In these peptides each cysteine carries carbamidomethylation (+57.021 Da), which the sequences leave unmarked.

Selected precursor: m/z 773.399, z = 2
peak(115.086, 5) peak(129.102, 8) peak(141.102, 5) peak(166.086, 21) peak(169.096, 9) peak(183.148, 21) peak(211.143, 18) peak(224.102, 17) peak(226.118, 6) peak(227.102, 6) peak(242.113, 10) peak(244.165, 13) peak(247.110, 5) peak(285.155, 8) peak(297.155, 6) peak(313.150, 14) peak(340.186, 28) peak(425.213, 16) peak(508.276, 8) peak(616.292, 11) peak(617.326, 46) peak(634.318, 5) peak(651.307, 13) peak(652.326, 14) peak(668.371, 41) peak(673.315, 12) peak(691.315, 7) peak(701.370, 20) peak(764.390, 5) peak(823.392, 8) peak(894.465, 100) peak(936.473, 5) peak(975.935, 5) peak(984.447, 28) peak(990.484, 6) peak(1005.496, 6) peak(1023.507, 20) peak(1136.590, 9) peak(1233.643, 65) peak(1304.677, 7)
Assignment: GSPAPLEPEPGAAQPK, probability 0.99
Molecular formula: C68H108N18O23 | Theoretical neutral mass: 1544.7835 Da | Bond coverage: 8 of 15 | Protein match: Forkhead box protein K2 (FOXK2, Q01167) | Protein positions: 397-412 | Species: Homo sapiens | Measured neutral mass: 1544.783 Da | Specificity: one end was not made by the enzyme | Residues whose order the peaks leave open: G1-S2, P8-E9, P10-Q14, P15-K16
Peak annotations:
244.17  y2
668.37  y7
894.47  y9
1023.51  y10
1136.59  y11
1233.64  y12
617.33  y12++
1304.68  y13
701.37  y14++
242.11  b3
313.15  b4
652.33  b7
129.10  y1-H2O
1005.50  y10-H2O
224.10  b3-H2O
634.32  b7-H2O
285.16  a4
764.39  parent-H2O++
141.10  PA-CO internal
169.10  PA internal
183.15  PL-CO internal
211.14  PL internal
226.12  QP internal
227.10  EP internal
297.16  AQP internal
340.19  PLE internal
425.21  PGAAQ internal
508.28  PAPLE internal

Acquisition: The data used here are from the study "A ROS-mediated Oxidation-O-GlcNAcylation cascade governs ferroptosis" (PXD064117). The sample was sourced from Homo sapiens. Conditions of this sample: material: immunoprecipitated FOXK2 protein; extract: FOXK2 immunoprecipitation, S-Trap digest. Peptides were produced with trypsin as the protease. The measurements used Orbitrap Fusion Lumos as the mass spectrometer and HCD for fragmentation.